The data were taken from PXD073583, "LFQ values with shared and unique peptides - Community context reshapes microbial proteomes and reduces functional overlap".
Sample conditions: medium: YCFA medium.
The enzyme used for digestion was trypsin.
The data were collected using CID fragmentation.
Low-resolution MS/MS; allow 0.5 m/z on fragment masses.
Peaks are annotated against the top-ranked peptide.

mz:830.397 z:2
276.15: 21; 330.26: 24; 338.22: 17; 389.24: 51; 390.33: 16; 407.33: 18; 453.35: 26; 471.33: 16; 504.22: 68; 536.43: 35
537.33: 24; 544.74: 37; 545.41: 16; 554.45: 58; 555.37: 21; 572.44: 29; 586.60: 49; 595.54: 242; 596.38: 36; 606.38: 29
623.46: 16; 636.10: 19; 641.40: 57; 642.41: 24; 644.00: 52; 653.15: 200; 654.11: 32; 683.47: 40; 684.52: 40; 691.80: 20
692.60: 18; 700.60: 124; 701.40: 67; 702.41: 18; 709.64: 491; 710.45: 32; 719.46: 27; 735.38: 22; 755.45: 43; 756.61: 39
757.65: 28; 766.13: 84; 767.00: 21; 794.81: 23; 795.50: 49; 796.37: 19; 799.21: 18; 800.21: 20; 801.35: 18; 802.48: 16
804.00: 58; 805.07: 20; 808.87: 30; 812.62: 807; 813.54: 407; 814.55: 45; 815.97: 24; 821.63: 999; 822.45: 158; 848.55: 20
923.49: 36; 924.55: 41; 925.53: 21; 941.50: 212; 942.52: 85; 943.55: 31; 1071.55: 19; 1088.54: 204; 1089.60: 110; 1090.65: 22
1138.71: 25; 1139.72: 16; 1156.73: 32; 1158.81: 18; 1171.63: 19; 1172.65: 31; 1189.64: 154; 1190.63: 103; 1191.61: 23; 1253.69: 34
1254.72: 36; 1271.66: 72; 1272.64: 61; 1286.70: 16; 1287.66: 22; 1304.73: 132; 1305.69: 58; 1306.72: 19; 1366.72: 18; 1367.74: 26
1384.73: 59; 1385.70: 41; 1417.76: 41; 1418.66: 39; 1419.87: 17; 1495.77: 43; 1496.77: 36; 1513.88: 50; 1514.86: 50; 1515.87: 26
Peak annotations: 276.15 -> y2 +EK | 389.24 -> y3 +L | 504.22 -> y4 +D | 641.40 -> y5 +H | 755.45 -> y6 +N | 812.62 -> y7 +G | 941.50 -> y8 +E | 1088.54 -> y9 +F | 1189.64 -> y10 +T | 595.54 -> y10++ | 1304.73 -> y11 +D | 653.15 -> y11++ | 1417.76 -> y12 +L | 709.64 -> y12++ | 766.13 -> y13++ +I | 471.33 -> b4 | 572.44 -> b5 +T | 719.46 -> b6 +F | 848.55 -> b7 +E | 1156.73 -> b10 +GNH | 1271.66 -> b11 +D | 1384.73 -> b12 +L | 795.50 -> y7-NH3 | 923.49 -> y8-H2O | 924.55 -> y8-NH3 | 1171.63 -> y10-H2O | 1172.65 -> y10-NH3 | 1287.66 -> y11-NH3 | 700.60 -> y12-H2O++ | 453.35 -> b4-H2O | 554.45 -> b5-H2O | 1253.69 -> b11-H2O | 1366.72 -> b12-H2O | 1367.74 -> b12-NH3 | 1495.77 -> b13-H2O | 821.63 -> parent-H2O++ | 390.33 -> y3 isotope | 642.41 -> y5 isotope | 796.37 -> y7-NH3 isotope | 813.54 -> y7 isotope | 925.53 -> y8-NH3 isotope | 942.52 -> y8 isotope | 1089.60 -> y9 isotope | 1190.63 -> y10 isotope | 1272.64 -> b11 isotope | 1305.69 -> y11 isotope | 1385.70 -> b12 isotope | 1418.66 -> y12 isotope
Peptide: EILDTFEGNHDLEK - almost certain, 99%
Monoisotopic mass: 1658.7788 Da | Bonds covered: 12 of 13 | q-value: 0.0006 | From protein: Cobalamin synthesis protein cobW C-terminal domain-containing protein (SAMN02745229_00430, A0A1M5SXG7) | Protein positions: 191-204 | Residues the ladder does not order: E13-K14